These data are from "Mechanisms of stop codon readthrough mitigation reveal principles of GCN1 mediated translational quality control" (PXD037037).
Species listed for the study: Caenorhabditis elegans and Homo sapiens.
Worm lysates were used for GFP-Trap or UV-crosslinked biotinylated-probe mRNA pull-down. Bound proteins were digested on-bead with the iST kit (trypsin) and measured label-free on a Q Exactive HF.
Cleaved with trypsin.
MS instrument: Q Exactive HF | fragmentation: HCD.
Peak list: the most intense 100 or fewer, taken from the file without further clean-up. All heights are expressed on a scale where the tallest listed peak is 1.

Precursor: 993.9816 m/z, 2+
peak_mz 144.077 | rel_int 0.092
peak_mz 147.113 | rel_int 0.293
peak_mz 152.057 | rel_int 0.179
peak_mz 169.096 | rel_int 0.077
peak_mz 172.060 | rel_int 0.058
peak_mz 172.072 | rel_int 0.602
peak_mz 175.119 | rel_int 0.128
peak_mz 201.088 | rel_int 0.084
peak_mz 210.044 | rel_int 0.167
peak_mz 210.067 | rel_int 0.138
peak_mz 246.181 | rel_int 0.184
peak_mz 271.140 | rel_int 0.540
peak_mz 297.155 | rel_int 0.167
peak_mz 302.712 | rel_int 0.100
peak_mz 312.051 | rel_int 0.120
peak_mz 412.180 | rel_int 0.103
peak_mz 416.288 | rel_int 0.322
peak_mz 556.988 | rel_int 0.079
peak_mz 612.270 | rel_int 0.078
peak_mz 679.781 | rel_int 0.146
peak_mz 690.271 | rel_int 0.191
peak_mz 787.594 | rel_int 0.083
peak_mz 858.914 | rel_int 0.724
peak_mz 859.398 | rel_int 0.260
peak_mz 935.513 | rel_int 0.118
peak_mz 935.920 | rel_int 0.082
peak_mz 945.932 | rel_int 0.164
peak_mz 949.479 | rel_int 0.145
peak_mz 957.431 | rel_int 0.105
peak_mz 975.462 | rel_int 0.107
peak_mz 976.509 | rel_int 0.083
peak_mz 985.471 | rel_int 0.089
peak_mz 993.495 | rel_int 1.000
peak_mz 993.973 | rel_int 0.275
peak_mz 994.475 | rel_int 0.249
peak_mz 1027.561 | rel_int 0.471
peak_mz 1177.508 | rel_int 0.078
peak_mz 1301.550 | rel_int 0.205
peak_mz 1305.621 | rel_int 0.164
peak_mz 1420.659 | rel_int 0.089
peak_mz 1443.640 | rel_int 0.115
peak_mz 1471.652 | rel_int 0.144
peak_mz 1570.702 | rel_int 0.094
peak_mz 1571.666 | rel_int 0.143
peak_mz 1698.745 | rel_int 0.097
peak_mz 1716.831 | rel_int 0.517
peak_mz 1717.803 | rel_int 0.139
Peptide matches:
1. NGVPAQDYDGPRDADGIVK (good, 90%)
PTMs: none | Formula: C84H131N25O31 | Calculated monoisotopic mass: 1985.9443 Da | Precursor mass error: +2.2 ppm | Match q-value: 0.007 | From protein: Protein disulfide-isomerase (pdi-3, G5ED07) | Protein positions: 103-121 | Protein's organism: Caenorhabditis elegans | Order taken from the database: N1-G2, P4-Q6, Y8-D9, G10-D15, G16-I17
Explained peaks: 144.08 is a2, 147.11 is y1, 169.10 is int(PA), 172.07 is b2, 246.18 is y2, 271.14 is b3, 297.16 is int(PAQ), 412.18 is int(PAQD), 416.29 is y4, 612.27 is int(PRDADG), 690.27 is int(PAQDYD), 858.91 is y16(2+), 985.47 is prec-17(2+), 1027.56 is y10, 1305.62 is y12, 1420.66 is y13, 1571.67 is b15, 1716.83 is y16